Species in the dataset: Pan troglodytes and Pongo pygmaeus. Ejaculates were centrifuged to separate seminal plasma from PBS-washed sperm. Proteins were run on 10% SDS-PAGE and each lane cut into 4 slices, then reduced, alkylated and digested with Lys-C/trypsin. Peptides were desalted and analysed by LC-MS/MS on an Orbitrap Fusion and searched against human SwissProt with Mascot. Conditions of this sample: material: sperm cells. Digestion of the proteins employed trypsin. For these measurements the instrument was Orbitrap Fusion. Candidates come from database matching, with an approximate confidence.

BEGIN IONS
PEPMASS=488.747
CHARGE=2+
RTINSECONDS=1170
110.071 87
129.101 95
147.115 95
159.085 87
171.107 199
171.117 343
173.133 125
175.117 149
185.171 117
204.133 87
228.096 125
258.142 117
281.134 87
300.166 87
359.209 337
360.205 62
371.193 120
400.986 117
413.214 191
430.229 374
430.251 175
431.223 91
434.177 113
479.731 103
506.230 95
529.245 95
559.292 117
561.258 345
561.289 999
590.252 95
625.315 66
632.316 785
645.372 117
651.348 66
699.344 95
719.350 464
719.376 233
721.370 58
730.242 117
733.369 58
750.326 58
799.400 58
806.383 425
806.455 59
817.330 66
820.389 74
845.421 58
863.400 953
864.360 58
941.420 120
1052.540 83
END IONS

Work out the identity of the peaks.
175.12 y1 +R, 359.21 y3 +PS, 561.29 y5 +MA, 632.32 y6 +A, 719.35 y7 +S, 806.38 y8 +S, 863.40 y9 +G, 258.14 b3 +LGS, 413.21 y4-NH3, 529.25 b6-H2O

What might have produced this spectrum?
LGSSAMAPSR - very strong, 99%